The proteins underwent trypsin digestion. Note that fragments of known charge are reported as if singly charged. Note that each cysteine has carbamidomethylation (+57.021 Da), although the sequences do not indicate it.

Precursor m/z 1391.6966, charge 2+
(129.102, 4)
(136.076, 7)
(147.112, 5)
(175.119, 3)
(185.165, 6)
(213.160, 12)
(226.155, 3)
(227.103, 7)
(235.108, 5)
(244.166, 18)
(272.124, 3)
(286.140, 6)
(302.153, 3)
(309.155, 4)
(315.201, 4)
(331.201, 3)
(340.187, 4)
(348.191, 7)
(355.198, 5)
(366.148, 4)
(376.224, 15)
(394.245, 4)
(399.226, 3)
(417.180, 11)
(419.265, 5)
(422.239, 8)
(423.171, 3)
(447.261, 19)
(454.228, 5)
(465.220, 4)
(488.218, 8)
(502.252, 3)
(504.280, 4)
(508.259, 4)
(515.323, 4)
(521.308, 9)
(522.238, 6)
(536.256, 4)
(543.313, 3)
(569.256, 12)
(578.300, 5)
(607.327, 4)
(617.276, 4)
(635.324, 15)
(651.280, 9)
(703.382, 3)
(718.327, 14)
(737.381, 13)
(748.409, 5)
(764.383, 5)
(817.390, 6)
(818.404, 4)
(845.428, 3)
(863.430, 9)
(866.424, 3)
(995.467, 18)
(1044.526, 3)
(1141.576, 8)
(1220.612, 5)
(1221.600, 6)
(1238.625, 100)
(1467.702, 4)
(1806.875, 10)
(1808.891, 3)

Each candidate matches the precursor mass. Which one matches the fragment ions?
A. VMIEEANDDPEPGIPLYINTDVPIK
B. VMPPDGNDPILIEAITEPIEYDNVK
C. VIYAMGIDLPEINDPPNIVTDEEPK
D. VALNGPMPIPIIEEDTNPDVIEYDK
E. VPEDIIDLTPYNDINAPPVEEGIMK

C (VIYAMGIDLPEINDPPNIVTDEEPK). How many b and y ions does each candidate match? 1 for A, 1 for B, 18 for C, 1 for D and 1 for E.

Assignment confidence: 99%
Marked peaks: 147.112 -> y1 | 244.166 -> y2 | 502.252 -> y4 | 617.276 -> y5 | 718.327 -> y6 | 817.390 -> y7 | 1044.526 -> y9 | 1141.576 -> y10 | 1238.625 -> y11 | 1467.702 -> y13 | 1806.875 -> y16 | 213.160 -> b2 | 376.224 -> b3 | 447.261 -> b4 | 578.300 -> b5 | 635.324 -> b6 | 748.409 -> b7 | 863.430 -> b8 | 129.102 -> y1-H2O | 226.155 -> y2-H2O | 355.198 -> y3-H2O | 1220.612 -> y11-H2O | 1221.600 -> y11-NH3 | 845.428 -> b8-H2O | 185.165 -> a2 | 419.265 -> a4 | 607.327 -> a6 | 227.103 -> PE internal | 235.108 -> YA internal | 286.140 -> GID internal | 302.153 -> MGI internal | 309.155 -> PPN internal | 340.187 -> LPE internal | 348.191 -> IYA internal | 366.148 -> YAM internal | 399.226 -> GIDL internal | 417.180 -> MGID internal | 422.239 -> PPNI internal | 423.171 -> YAMG internal | 454.228 -> PEIN internal | 521.308 -> PPNIV internal | 569.256 -> PEIND internal | 136.076 -> imm. Y